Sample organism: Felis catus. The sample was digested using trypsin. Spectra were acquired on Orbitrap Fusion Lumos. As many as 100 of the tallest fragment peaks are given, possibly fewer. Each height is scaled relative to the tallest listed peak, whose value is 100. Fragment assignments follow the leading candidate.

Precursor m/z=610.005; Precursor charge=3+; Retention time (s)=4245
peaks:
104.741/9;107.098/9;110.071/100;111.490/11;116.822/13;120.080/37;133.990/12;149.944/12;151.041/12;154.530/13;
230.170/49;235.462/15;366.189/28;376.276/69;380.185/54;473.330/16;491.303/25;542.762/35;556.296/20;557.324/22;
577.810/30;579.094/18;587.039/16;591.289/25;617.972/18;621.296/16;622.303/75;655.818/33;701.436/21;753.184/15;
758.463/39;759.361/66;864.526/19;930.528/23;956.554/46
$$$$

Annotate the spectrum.
mz,ion
376.28,y1
491.30,y2
701.44,y4
758.46,y5
956.55,y7
622.30,b3
759.36,b4
380.19,b4(2+)
110.07,imm H
230.17,intact tag

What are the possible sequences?
* (+229.16)-DYNHLPTGPLDK(+229.16), 0.99

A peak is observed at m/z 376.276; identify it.
The ion at m/z 376.276 is y1, corresponding to the last residue (K), charge 1+.

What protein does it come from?
Mitochondrial ATP synthase regulatory component factor B (DMAC2L, A0ABI7WN93), residues 73 to 84.